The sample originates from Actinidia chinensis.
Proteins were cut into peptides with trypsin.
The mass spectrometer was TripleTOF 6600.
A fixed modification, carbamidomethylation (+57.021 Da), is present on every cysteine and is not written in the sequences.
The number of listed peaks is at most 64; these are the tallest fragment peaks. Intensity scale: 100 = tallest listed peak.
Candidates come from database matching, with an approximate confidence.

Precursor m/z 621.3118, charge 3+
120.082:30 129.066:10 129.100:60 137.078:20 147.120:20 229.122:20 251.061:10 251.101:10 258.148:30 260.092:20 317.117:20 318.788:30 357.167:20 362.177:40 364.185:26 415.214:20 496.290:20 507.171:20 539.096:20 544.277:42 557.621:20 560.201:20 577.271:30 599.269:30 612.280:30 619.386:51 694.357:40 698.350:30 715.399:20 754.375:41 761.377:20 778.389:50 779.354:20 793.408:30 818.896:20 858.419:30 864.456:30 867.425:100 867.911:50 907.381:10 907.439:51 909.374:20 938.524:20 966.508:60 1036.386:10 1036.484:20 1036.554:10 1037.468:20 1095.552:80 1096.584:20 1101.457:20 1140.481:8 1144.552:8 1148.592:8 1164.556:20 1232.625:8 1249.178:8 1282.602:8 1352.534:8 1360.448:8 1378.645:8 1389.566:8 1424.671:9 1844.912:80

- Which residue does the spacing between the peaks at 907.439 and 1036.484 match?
  The spacing of 129.045 matches glutamate (E), whose residue mass is 129.043.

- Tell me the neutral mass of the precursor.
  1860.914 Da, from (m/z − 1.00728) × 3.

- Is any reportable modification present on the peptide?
  None.

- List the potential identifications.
  KPEEITKEEYASFYK [0.99]

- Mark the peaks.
  120.08 imm(F) | 229.12 y3^2 | 544.28 y4 | 694.36 b12-H2O^2 | 754.38 y12^2 | 778.39 y6 | 818.90 y13^2 | 858.42 b14^2 | 867.43 y14^2 | 907.44 y7 | 1036.48 y8 | 1164.56 y9

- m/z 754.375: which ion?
  You are looking at y12^2 at m/z 754.375, which corresponds to the last 12 residues (EITKEEYASFYK), charge 2+.

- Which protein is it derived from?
  Heat shock protein (CEY00_Acc20247, A0A2R6Q912), residues 277 to 291 (shared; other genes: 1).